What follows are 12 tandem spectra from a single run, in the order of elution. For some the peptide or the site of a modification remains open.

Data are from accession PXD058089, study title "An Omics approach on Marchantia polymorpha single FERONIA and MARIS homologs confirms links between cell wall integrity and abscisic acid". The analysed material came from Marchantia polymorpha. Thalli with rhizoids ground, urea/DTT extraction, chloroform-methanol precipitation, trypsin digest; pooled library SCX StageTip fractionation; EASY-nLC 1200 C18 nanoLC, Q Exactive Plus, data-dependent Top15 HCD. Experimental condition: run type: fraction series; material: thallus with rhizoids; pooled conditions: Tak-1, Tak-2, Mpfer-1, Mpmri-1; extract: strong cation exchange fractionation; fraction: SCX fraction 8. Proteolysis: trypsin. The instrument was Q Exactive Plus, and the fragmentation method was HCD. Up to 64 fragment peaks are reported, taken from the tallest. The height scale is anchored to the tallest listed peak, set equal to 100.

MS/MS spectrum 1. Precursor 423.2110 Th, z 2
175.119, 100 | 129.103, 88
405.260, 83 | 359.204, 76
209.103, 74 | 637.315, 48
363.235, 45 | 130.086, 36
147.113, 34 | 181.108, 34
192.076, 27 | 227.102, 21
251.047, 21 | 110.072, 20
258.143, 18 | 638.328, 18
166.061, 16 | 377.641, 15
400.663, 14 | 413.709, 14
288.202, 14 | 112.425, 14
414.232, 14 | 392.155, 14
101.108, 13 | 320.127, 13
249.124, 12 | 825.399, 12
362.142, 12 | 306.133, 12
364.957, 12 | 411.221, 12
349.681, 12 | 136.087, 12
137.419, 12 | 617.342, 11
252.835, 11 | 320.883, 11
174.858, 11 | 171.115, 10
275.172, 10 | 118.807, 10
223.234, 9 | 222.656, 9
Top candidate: unassigned

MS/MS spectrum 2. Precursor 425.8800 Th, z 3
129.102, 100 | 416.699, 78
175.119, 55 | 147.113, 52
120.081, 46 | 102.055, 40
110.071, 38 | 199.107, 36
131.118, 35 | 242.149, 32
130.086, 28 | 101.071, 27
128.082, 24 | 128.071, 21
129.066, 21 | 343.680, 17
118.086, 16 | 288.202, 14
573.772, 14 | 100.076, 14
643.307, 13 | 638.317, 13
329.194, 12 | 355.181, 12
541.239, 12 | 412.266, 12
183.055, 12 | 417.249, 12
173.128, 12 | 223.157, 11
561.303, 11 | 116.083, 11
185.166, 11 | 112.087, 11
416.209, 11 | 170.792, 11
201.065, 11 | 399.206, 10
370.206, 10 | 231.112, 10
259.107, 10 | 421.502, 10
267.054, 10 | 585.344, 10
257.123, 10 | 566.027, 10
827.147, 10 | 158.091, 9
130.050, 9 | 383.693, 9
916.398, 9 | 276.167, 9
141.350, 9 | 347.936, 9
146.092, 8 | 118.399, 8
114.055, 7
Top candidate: unknown

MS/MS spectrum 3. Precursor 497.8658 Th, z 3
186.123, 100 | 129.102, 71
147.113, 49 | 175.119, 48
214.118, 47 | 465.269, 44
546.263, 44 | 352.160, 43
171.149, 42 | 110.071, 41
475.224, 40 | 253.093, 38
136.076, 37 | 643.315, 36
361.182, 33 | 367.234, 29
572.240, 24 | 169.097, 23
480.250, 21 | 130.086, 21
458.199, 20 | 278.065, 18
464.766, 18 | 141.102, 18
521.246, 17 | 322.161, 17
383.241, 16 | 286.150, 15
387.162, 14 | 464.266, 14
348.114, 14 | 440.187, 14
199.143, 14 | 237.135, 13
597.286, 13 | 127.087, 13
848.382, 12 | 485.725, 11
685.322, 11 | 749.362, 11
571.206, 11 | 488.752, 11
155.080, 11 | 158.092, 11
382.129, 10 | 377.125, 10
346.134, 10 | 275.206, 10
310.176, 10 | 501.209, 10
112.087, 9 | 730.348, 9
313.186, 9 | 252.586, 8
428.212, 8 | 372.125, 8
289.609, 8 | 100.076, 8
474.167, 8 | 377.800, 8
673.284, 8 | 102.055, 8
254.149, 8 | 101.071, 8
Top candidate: unidentified

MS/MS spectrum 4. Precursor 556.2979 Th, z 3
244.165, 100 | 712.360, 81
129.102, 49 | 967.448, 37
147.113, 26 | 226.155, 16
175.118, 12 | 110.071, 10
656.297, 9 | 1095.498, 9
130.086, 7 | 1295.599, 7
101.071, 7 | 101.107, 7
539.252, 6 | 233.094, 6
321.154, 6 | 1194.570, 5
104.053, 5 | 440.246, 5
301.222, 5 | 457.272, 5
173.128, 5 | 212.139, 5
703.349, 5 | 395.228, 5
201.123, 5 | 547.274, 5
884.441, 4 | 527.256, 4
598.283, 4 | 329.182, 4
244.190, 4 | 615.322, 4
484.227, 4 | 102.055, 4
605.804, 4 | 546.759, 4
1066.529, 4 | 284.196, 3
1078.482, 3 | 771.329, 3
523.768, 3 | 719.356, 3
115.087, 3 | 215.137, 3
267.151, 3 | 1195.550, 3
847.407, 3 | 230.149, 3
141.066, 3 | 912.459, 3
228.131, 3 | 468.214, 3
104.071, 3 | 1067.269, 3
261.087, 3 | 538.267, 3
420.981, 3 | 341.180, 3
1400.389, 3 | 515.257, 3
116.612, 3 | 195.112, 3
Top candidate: KTVQPVDESPRADPK - 0.70
Fragment annotation: y2+ (244.165), b13++ (712.360), y1-H2O+ (129.102), y1+ (147.113), y2-H2O+ (226.155), y1-NH3+ (130.086), Imm-Q (101.071), a1+ (101.107), b4-NH3+ (440.246), a3+ (301.222), b4+ (457.272), TV-CO internal (173.128), b2-H2O+ (212.139), b13-H2O++ (703.349), TV internal (201.123), TVQ internal (329.182), Imm-E (102.055), y11++ (605.804), b2+ (230.149), VQ internal (228.131), y3-H2O+ (341.180)

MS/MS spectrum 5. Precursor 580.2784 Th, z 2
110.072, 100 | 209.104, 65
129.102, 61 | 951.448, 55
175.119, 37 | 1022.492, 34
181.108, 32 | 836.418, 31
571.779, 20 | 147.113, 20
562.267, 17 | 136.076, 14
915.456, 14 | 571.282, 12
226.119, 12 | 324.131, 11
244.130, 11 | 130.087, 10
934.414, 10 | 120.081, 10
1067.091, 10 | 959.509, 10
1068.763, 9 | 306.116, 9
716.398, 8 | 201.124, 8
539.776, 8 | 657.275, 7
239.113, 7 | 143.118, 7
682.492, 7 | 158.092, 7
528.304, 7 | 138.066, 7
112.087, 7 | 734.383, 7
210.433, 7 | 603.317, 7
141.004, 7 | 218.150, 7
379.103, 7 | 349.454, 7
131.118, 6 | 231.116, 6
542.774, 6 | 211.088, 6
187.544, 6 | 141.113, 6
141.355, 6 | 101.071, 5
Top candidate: unassigned

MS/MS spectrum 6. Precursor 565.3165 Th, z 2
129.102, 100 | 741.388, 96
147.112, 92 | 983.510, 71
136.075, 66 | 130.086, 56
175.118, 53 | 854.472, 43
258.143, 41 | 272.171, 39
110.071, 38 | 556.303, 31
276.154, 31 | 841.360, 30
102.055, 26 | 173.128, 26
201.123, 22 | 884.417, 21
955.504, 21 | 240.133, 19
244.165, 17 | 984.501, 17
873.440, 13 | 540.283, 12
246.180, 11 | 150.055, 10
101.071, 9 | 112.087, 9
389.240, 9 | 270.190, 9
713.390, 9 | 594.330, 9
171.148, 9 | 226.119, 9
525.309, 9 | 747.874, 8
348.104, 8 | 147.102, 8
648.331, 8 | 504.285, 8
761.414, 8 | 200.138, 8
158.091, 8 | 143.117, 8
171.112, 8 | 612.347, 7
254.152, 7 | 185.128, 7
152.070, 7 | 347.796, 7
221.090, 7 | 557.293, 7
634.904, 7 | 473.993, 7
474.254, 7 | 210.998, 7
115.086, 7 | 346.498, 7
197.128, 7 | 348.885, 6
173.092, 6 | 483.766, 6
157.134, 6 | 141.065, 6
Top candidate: RIPSASEIEK - 0.80
Fragment annotation: y1-H2O+ (129.102), b7+ (741.388), y1+ (147.112), b9+ (983.510), y1-NH3+ (130.086), b8+ (854.472), y2-H2O+ (258.143), parent-H2O++ (556.303), y2+ (276.154), Imm-E (102.055), y9-H2O+ (955.504), Imm-R-NH3 (112.087), y3+ (389.240), b2+ (270.190), a7+ (713.390), b6-H2O+ (594.330), b5+ (525.309), b6+ (612.347), b5-H2O++ (254.152)

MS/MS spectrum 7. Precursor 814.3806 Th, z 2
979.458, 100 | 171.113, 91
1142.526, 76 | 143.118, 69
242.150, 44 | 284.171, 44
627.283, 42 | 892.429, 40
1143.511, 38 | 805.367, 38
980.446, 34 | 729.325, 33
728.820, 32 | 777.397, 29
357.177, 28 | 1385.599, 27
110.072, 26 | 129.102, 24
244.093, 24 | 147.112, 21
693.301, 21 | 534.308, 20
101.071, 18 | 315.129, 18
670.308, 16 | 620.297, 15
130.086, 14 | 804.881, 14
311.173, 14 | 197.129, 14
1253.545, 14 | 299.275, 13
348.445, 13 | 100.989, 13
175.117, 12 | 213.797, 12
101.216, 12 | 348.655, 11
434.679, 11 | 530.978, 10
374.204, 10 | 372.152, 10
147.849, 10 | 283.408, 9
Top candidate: unassigned

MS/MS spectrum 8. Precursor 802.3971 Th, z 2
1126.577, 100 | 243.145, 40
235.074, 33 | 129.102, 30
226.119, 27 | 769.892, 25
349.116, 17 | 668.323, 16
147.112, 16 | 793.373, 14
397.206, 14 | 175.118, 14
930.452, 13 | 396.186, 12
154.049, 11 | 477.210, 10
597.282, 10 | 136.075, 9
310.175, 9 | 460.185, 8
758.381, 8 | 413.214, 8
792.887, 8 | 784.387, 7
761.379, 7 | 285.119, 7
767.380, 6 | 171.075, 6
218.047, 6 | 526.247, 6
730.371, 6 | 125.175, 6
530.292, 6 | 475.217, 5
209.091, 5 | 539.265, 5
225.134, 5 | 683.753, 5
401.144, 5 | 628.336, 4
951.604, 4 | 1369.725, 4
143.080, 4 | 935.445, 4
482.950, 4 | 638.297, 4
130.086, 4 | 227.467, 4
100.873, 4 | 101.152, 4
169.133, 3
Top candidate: no reliable match

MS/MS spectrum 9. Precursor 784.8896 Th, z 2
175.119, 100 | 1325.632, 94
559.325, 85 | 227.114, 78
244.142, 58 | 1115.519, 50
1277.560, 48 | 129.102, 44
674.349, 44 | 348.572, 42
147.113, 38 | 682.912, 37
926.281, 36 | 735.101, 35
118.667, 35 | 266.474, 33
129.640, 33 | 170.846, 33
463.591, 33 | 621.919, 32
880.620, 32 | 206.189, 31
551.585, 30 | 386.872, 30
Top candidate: SRPIYYDDAAIER - 0.90
Elemental formula: C69H105N19O23
Share of listed intensity explained: 46%
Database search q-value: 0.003
Protein's organism: Marchantia polymorpha
Order not shown by the fragments: S1-R2, P3-I4, Y5-D7, A9-E12
Fragment annotation: y1+ (175.119), y11+ (1325.632), y5+ (559.325), b2-NH3+ (227.114), b2+ (244.142), y9+ (1115.519), y6+ (674.349)

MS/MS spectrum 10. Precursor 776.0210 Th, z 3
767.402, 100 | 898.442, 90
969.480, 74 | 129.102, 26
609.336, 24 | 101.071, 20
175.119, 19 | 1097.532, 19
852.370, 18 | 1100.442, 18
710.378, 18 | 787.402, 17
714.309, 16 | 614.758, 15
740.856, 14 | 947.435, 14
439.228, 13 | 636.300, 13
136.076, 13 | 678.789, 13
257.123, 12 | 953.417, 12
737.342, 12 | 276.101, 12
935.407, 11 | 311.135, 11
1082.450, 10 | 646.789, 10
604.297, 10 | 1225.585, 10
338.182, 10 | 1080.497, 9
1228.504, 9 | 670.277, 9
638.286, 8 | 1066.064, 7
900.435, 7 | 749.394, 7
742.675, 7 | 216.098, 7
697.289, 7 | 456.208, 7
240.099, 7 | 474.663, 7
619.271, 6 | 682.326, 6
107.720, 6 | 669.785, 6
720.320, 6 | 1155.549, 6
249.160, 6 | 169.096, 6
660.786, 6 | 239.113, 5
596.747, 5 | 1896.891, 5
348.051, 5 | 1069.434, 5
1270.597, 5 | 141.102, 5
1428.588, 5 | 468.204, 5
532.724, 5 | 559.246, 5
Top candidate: no peptide assigned

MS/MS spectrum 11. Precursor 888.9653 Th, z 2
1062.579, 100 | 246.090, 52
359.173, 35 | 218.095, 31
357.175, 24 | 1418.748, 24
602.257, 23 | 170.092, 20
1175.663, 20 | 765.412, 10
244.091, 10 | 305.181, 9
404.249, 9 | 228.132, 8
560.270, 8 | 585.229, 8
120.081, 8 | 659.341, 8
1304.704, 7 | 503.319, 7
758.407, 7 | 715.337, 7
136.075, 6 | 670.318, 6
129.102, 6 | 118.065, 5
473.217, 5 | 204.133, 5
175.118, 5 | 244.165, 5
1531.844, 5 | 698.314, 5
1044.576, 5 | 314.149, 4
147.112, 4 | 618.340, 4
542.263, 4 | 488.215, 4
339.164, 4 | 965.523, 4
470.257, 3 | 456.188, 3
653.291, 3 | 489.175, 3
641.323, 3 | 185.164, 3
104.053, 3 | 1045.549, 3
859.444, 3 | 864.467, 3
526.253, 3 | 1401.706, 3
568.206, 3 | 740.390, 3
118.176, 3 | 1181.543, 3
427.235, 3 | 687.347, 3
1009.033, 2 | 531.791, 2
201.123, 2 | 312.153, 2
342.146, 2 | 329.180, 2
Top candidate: NMINILVDLEEKSMK - 0.55
Fragment annotation: b2+ (246.090), b3+ (359.173), a2+ (218.095), y12+ (1418.748), y11+ (1304.704), y1-H2O+ (129.102), b4+ (473.217), y13+ (1531.844), y1+ (147.112), b4-NH3+ (456.188), Imm-M (104.053), b3-NH3+ (342.146)

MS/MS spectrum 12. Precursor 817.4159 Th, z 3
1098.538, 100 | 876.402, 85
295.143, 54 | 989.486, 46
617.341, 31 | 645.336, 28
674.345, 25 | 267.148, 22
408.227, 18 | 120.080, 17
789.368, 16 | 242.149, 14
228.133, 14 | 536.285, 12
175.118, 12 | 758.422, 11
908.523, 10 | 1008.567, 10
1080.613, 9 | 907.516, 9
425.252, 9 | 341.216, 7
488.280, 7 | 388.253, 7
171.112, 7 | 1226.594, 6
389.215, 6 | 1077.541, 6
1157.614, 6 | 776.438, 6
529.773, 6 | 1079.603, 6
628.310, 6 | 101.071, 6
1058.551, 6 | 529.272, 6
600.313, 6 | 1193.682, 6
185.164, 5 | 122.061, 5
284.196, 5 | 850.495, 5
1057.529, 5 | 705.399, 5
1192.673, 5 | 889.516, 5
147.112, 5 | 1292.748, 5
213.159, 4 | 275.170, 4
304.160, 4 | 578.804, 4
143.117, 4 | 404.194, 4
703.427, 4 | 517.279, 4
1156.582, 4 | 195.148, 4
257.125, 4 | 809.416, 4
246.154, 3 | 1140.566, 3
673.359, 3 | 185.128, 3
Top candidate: FGEDTAVLAGDALLSFAFEHIAR - 0.35
Fragment annotation: Imm-F (120.080), y1+ (175.118), y9+ (1077.541), y15++ (809.416), y2+ (246.154)
Further peaks fit a co-eluting peptide: INIFNAAQQGVVIATGFTTIIQK, 3+, precursor 816.46. Ions: y1+ (147.112), b2+ (228.133), y2+ (275.170), b3+ (341.216), y3+ (388.253), y9+ (1008.567), y10+ (1079.603)